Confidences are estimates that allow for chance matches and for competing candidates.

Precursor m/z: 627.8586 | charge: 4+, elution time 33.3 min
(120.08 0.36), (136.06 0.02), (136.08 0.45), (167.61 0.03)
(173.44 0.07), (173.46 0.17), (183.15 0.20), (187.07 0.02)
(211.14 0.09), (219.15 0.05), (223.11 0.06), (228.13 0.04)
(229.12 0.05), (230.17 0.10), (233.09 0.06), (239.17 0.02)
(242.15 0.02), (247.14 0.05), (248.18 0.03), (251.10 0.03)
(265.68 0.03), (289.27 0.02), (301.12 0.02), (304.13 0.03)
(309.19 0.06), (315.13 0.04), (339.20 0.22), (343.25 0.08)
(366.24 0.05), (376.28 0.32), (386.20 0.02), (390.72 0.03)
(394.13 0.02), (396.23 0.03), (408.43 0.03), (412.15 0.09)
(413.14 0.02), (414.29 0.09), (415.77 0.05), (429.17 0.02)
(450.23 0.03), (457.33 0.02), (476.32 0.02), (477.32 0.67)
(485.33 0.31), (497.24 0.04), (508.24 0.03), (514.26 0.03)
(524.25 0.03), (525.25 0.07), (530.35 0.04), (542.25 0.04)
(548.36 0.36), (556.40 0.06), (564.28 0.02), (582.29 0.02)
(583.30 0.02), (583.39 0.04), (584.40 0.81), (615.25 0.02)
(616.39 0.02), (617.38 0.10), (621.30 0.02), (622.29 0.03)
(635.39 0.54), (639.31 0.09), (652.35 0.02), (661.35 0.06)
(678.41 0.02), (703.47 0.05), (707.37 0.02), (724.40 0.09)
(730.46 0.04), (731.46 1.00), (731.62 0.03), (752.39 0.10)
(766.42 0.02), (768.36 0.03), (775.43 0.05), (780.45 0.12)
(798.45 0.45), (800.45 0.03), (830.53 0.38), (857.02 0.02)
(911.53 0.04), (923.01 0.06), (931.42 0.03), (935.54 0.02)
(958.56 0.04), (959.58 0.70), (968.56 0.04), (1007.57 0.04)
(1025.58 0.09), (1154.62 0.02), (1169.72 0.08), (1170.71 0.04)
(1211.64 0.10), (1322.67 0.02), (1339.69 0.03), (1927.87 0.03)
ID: (+229.16)-IAAVFVEPIQGEGGIYSATK(+229.16)
Match probability: 0.99
Modifications: a TMT 6/10/11-plex tag on the N-terminus and a TMT 6/10/11-plex tag on K20 | Calculated mass: 2507.4041 Da | Matched intensity: 81% | Cleavages seen: 18 of 19 | Observed mass: 2507.405 Da
Marked peaks: 120.08 immonium F; 136.08 immonium Y; 183.15 internal PI-CO; 187.07 internal GE; 211.14 internal PI; 219.15 internal VF-CO; 223.11 internal YS-CO; 228.13 internal GGI; 229.12 internal VE; 230.17 tag ion; 233.09 internal YS-H2O; 239.17 y2(2+); 242.15 internal IQ; 247.14 internal VF; 251.10 internal YS; 265.68 y3-H2O(2+); 309.19 y4-H2O(2+); 315.13 internal QGE; 339.20 internal PIQ; 343.25 b1; 376.28 y1; 396.23 internal PIQG; 414.29 b2; 457.33 a3; 477.32 y2; 485.33 b3; 530.35 y3-H2O; 548.36 y3; 556.40 a4; 582.29 internal PIQGEG; 584.40 b4; 617.38 y4-H2O; 635.39 y4; 661.35 y11-H2O(2+); 703.47 a5; 731.46 b5; 766.42 y13-H2O(2+); 775.43 y13(2+); 798.45 y5; 830.53 b6; 911.53 y6; 959.58 b7; 968.56 y7; 1007.57 y8-H2O; 1025.58 y8; 1154.62 y9; 1169.72 b9; 1211.64 y10; 1322.67 y11-NH3

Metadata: Origin (species): Arabidopsis thaliana. The sample: material: seedling. Proteolytic enzyme: trypsin. How were the spectra acquired? On Q Exactive, using HCD.